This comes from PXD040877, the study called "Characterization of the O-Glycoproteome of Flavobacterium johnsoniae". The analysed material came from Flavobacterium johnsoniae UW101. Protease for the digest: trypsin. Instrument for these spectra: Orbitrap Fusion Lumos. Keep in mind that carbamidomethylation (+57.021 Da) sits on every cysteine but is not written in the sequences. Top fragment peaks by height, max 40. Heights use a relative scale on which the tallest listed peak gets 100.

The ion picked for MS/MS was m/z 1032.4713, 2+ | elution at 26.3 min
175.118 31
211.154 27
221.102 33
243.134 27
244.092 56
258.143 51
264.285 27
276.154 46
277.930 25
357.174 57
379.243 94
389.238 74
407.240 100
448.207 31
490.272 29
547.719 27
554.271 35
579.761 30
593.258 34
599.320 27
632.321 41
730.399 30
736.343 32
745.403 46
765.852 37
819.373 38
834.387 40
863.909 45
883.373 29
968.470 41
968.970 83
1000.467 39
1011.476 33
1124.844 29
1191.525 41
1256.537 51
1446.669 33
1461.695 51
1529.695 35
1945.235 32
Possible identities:
  LGVHM(+15.99)DM(+15.99)MKEDLNEIEK 0.50
  LGVHM(+15.99)DMM(+15.99)KEDLNEIEK 0.35
Same sequence; the site is what is uncertain.
Neutral mass: 2062.928 Da
Explained peaks, assuming the first:
y2-H2O: 258.143
y2: 276.154
int. LNE: 357.174
a4: 379.243
y3: 389.238
b4: 407.240
b5-CH4SO: 490.272
b5: 554.271
y5: 632.321
y6: 745.403
b8-CH4SO: 883.373
parent-CH4SO++: 1000.467
b9-CH4SO: 1011.476
y12-CH4SO: 1446.669